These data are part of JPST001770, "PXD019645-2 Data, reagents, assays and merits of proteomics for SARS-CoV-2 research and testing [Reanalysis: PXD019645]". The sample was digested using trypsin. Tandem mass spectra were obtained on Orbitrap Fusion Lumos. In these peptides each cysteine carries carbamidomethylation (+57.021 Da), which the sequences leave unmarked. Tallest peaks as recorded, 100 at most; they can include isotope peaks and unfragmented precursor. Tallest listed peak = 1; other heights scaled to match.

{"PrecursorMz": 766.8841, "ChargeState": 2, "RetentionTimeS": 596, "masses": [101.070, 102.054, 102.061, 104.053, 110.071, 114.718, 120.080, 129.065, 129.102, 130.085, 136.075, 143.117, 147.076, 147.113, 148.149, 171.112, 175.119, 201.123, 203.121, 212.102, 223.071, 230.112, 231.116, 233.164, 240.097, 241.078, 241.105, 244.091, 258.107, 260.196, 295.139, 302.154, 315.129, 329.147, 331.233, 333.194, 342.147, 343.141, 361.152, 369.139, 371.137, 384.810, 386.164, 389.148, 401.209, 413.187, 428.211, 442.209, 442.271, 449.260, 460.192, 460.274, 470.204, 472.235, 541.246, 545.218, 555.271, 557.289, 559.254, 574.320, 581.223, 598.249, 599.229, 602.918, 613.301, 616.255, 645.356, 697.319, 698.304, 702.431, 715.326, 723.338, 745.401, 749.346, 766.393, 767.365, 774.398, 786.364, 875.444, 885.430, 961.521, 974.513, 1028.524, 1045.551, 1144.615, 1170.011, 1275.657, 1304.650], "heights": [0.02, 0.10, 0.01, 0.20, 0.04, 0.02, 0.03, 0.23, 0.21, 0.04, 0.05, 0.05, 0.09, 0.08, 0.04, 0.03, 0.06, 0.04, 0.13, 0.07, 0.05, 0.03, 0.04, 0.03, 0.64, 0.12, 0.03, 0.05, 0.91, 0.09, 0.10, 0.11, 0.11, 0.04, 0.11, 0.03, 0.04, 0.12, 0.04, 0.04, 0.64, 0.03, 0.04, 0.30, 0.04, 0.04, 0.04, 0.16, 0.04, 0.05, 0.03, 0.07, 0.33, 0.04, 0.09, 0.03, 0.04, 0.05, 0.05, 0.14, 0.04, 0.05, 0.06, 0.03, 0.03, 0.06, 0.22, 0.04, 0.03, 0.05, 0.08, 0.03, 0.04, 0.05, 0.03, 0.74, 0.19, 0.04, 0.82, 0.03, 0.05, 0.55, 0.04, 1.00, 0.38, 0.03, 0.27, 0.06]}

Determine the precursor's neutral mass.
Multiplying (m/z − 1.00728) by 2 gives a neutral mass of 1531.754 Da.

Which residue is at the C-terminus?
It is lysine (K).

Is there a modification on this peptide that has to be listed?
No, nothing to report.

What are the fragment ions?
147.11 y1 +K, 260.20 y2 +L, 331.23 y3 +A, 460.27 y4 +E, 574.32 y5 +N, 645.36 y6 +A, 774.40 y7 +E, 875.44 y8 +T, 974.51 y9 +V, 1045.55 y10 +A, 1144.62 y11 +V, 1275.66 y12 +M, 258.11 b2 +EQ, 389.15 b3 +M, 559.25 b5 +VA, 129.10 y1-H2O, 130.09 y1-NH3, 557.29 y5-NH3, 1028.52 y10-NH3, 240.10 b2-H2O, 371.14 b3-H2O, 470.20 b4-H2O, 541.25 b5-H2O, 102.05 a1, 230.11 a2, 361.15 a3, 143.12 int VA-CO, 171.11 int VA, 201.12 int VT, 203.12 int MV-CO, 231.12 int MV, 244.09 int NE, 302.15 int MVA, 315.13 int EAN, 386.16 int ANEA, 428.21 int NEAL, 101.07 imm Q, 104.05 imm M

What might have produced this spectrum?
1. EQMVAVTEANEALK: confident, 99%